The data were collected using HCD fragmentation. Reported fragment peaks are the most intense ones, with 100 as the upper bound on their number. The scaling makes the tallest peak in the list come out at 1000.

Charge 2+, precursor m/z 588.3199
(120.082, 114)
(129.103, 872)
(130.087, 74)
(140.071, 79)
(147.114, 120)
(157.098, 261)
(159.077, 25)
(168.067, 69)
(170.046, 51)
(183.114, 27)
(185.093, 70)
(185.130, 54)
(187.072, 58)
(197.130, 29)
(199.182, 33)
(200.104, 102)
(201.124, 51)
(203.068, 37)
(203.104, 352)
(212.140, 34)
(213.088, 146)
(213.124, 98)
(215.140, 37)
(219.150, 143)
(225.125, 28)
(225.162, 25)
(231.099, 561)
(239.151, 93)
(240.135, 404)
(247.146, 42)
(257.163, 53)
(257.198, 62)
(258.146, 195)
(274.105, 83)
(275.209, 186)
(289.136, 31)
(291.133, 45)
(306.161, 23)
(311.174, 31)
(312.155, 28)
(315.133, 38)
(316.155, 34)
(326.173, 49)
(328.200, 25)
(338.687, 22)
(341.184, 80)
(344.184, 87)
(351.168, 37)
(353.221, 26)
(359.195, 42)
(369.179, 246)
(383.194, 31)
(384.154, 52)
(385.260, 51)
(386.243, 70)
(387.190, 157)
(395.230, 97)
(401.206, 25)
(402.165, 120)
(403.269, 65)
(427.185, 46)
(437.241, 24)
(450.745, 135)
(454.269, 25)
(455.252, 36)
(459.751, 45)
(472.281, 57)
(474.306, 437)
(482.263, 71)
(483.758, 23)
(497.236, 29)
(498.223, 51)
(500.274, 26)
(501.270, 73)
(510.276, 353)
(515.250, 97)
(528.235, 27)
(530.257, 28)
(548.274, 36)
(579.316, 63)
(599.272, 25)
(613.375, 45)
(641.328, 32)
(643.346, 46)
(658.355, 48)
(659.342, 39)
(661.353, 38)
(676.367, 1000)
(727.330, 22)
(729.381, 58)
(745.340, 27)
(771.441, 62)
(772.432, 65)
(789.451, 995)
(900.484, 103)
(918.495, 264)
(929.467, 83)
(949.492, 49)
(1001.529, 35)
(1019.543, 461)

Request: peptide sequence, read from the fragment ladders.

The precursor's neutral mass is 1174.625 Da, given m/z 588.3199 and charge 2+.

y series, read from the C-terminus, starting from water plus a proton (19.018):
y1 147.114: +128.096 = K
y2 275.209: +128.095 = K
y3 403.269: +128.060 = Q
y4 474.306: +71.037 = A
y6 676.367: +202.061 = a gap that may be A + M, or D + S (this step gives no order)
y7 789.451: +113.084 = L/I
y8 918.495: +129.044 = E
y9 1019.543: +101.048 = T
From the last y ion to the whole peptide (MH+): 156.09 = a gap that may be R, or G + V (this step gives no order)

b fragments, read from the N-terminus, starting with one proton (1.007):
b ion 157.098: +156.091 = a gap that may be R, or G + V (this step gives no order)
b ion 258.146: +101.048 = T
b ion 387.190: +129.044 = E
b ion 500.274: +113.084 = L/I

Result: <156.091>TEL<202.061>AQKK, incomplete where a mass is shown. Mass does not tell L from I, so L stands for either.

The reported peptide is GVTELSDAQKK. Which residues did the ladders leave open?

- GV: calculated 156.090, observed 156.091
- SD: calculated 202.059, observed 202.061
The peptide's calculated mass is 1174.619 Da.

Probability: 0.99
Fragment assignments:
a2	129.10
y1-NH3	130.09
y1	147.11
b2	157.10
DA-CO internal	159.08
VT-H2O internal	183.11
DA internal	187.07
AQ internal	200.10
VT internal	201.12
SD internal	203.07
TE-CO internal	203.10
TE-H2O internal	213.09
TE internal	231.10
b3-H2O	240.14
QK internal	257.16
y2-H2O	257.20
b3	258.15
SDA internal	274.11
y2	275.21
DAQ internal	315.13
LSD internal	316.16
TEL-H2O internal	326.17
AQK internal	328.20
y6++	338.69
TEL internal	344.18
a4	359.20
b4-H2O	369.18
y3-H2O	385.26
y3-NH3	386.24
b4	387.19
y7++	395.23
SDAQ internal	402.17
y3	403.27
y8-H2O++	450.75
y8++	459.75
a5	472.28
y4	474.31
b5-H2O	482.26
b5	500.27
y9-H2O++	501.27
y9++	510.28
parent-H2O++	579.32
y6-H2O	658.36
y6-NH3	659.34
y6	676.37
y7-H2O	771.44
y7-NH3	772.43
y7	789.45
y8-H2O	900.48
y8	918.50
y9-H2O	1001.53
y9	1019.54